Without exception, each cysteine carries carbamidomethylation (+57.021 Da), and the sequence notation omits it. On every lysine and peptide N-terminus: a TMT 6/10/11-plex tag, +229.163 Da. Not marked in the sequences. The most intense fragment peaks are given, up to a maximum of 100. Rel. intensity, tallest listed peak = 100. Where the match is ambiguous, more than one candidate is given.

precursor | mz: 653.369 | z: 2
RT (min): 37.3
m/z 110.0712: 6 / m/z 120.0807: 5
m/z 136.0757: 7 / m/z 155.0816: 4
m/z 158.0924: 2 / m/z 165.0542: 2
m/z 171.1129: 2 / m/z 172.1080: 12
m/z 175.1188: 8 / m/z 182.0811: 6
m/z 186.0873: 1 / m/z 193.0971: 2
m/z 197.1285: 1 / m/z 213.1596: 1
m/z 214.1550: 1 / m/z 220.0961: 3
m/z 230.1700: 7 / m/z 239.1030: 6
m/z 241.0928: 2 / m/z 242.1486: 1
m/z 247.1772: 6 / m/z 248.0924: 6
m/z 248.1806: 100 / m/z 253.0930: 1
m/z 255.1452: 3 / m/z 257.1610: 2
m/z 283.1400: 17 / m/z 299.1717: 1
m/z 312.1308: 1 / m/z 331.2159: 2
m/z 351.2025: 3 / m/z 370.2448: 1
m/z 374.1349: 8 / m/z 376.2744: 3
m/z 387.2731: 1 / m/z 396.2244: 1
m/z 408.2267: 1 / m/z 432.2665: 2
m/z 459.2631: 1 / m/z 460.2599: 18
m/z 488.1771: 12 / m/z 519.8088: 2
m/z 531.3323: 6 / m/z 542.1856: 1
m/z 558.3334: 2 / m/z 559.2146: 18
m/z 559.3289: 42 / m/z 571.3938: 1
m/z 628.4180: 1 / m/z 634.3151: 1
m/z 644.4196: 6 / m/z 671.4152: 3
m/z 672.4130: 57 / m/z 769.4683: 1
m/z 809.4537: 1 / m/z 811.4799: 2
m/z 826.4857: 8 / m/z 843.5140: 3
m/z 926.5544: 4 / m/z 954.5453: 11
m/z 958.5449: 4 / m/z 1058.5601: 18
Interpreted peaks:
- Imm-Y, 136.0757
- y1, 182.0811
- cleaved tag, 230.1700
- y2, 239.1030
- int. PGQ, 283.1400
- int. GQL, 299.1717
- b1, 331.2159
- int. LPGQ, 396.2244
- a2, 432.2665
- b2, 460.2599
- a3, 531.3323
- b3, 559.3289
- y6, 634.3151
- a4, 644.4196
- b4, 672.4130
- b5, 769.4683
- b6, 826.4857
- a7, 926.5544
- b7, 954.5453
Best candidate: TEVLPGQLGY [99%]
Elemental formula: C57[13C]4H97N12[15N]O18
Calculated mass: 1304.7179 Da
Share of listed intensity explained: 44%
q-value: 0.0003
From protein: Retinol-binding protein 3 (RBP3, P10745)
Residues: 736-745
Protein's organism: Homo sapiens
Peptide ends: one end was not made by the enzyme

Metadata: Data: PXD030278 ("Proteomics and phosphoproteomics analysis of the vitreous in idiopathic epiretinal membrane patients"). Sampled organism(s): Homo sapiens. Experimental condition: material: vitreous humor. Enzyme: trypsin. The fragmentation method was HCD, and the measurements were made on Orbitrap Exploris 480.